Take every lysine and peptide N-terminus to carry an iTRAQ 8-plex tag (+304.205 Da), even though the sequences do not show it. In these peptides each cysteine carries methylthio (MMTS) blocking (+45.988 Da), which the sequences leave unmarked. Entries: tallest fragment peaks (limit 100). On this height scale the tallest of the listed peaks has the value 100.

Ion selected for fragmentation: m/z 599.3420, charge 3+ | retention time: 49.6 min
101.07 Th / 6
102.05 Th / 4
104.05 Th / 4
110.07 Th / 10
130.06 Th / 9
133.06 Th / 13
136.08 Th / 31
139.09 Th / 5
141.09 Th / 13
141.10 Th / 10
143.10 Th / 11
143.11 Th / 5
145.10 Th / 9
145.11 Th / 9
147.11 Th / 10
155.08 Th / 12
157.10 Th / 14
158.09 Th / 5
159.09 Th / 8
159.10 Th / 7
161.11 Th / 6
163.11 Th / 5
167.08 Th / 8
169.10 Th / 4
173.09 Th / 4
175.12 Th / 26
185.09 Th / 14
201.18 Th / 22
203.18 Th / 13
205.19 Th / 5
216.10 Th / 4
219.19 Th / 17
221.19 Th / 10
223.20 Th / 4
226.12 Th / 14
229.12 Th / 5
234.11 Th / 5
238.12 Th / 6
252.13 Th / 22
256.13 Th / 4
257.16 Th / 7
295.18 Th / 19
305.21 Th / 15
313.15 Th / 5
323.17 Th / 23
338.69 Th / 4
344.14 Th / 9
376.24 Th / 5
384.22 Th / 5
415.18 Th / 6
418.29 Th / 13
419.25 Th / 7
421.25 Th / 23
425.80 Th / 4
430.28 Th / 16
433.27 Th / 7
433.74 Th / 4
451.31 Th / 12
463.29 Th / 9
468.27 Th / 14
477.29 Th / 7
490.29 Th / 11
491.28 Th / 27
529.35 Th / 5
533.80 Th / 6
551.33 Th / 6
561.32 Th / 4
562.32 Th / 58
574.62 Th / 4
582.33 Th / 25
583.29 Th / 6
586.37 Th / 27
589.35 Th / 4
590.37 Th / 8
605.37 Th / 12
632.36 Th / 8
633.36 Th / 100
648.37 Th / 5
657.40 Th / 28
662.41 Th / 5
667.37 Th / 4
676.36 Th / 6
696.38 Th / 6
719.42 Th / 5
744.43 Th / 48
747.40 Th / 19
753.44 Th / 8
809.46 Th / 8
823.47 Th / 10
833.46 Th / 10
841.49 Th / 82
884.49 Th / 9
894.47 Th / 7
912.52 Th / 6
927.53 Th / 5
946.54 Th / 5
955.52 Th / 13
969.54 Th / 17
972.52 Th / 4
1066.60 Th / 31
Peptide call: WAAPPGAPSAGVGVVR
Confidence: 99%
Modifications: only the fixed ones
Calculated mass: 1795.0048 Da
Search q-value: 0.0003
Measured neutral mass: 1795.004 Da
Order taken from the database: W1-A2, G13-V15
Fragment matches: y(1) +R 175.12; y(4) +GVV 430.28; y(5) +V 529.35; y(6) +G 586.37; y(7) +A 657.40; y(8) +S 744.43; y(9) +P 841.49; y(9)++ 421.25; y(10) +A 912.52; y(11) +G 969.54; y(12) +P 1066.60; y(12)++ 533.80; y(13)++ +P 582.33; b(2) +WA 562.32; b(3) +A 633.36; b(6) +PPG 884.49; b(7) +A 955.52; y(1)-NH3 158.09; y(2)-NH3 257.16; y(9)-H2O 823.47; b(5)-H2O 809.46; a(1) 463.29; a(3) 605.37; a(7) 927.53; internal-AP-CO 141.10; internal-PG 155.08; internal-GV 157.10; internal-PS-H2O 167.08; internal-AP 169.10; internal-PS 185.09; internal-SAG 216.10; internal-PGA 226.12; internal-APS-H2O 238.12; internal-PPG 252.13; internal-APS 256.13; internal-GAPS 313.15; internal-APPG 323.17; Imm-W 159.09; intact tag 305.21

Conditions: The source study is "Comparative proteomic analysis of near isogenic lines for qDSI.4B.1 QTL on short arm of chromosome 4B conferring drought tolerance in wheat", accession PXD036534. Origin (species): Triticum aestivum. Experimental condition: strain: near-isogenic line pair qDSI.4B.1-8; material: flag leaf; time: 7 days after anthesis; fraction: 8. Cleavage enzyme: trypsin. Mass spectrometer used: Q Exactive HF.